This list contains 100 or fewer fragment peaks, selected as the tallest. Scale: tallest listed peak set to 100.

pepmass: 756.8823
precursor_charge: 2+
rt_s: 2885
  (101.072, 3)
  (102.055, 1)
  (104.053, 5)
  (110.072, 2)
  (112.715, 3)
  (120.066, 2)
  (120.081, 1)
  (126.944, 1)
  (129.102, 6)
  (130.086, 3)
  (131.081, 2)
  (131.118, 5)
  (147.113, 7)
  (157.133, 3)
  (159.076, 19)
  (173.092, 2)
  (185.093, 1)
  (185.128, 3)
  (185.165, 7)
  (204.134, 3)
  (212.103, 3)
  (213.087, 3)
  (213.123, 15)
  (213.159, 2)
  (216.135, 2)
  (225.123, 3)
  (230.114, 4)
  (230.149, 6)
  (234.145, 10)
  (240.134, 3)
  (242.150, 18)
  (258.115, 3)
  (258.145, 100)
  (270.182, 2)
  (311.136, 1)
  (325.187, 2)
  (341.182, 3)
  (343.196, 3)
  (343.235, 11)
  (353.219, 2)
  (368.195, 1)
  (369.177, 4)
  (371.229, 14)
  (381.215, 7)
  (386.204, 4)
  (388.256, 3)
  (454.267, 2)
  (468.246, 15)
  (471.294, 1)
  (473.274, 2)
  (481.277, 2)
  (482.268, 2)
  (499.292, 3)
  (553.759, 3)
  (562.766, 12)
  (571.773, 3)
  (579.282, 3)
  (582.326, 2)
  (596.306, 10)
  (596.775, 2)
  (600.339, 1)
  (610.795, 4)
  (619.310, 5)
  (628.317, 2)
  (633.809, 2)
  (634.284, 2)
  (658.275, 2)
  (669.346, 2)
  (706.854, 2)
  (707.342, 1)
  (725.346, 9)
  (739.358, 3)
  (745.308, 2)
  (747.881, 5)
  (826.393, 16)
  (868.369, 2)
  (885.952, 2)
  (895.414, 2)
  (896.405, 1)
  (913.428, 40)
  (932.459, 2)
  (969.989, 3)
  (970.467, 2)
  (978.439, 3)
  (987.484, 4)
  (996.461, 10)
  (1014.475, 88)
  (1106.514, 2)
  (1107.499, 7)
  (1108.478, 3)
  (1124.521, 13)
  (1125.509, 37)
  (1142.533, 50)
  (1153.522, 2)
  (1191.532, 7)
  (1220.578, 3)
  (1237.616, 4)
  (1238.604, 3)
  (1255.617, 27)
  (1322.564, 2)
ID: TGVIQTSTEQSFSK
Chance of being right: 99%
Modifications: none
Molecular formula: C64H105N17O25
Monoisotopic mass: 1511.7468 Da
Matched intensity: 81%
Backbone bonds with an ion: 12 of 13
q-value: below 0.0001
Source protein: Microtubule-associated protein 2 (Map2, P20357)
Stretches of unproven order: T1-G2
Fragment matches: 147.11 = y(1), 234.15 = y(2), 381.22 = y(3), 468.25 = y(4), 596.31 = y(5), 725.35 = y(6), 826.39 = y(7), 913.43 = y(8), 1014.48 = y(9), 1142.53 = y(10), 571.77 = y(10)^2, 1255.62 = y(11), 628.32 = y(11)^2, 159.08 = b(2), 258.15 = b(3), 371.23 = b(4), 499.29 = b(5), 600.34 = b(6), 129.10 = y(1)-18, 130.09 = y(1)-17, 216.14 = y(2)-18, 579.28 = y(5)-17, 707.34 = y(6)-18, 895.41 = y(8)-18, 896.41 = y(8)-17, 996.46 = y(9)-18, 1124.52 = y(10)-18, 1125.51 = y(10)-17, 562.77 = y(10)-18^2, 1237.62 = y(11)-18, 1238.60 = y(11)-17, 619.31 = y(11)-18^2, 240.13 = b(3)-18, 353.22 = b(4)-18, 481.28 = b(5)-18, 482.27 = b(5)-17, 582.33 = b(6)-18, 131.08 = a(2), 230.15 = a(3), 343.24 = a(4), 471.29 = a(5), 747.88 = parent-18^2, 185.17 = int(VI-28), 212.10 = int(QT-18), 213.16 = int(VI), 230.11 = int(QT), 242.15 = int(IQ), 270.18 = int(GVI), 325.19 = int(IQT-18), 343.20 = int(IQT), 101.07 = Q immonium, 102.06 = E immonium, 120.08 = F immonium

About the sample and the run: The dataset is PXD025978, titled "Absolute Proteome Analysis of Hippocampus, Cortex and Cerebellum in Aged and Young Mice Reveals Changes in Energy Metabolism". Sample organism: Mus musculus. Recorded for this sample: strain: C57BL/10J; extract: SDS lysate, MED FASP LysC and trypsin digest. The digestion used trypsin. Run on Q Exactive HF, fragmented with HCD.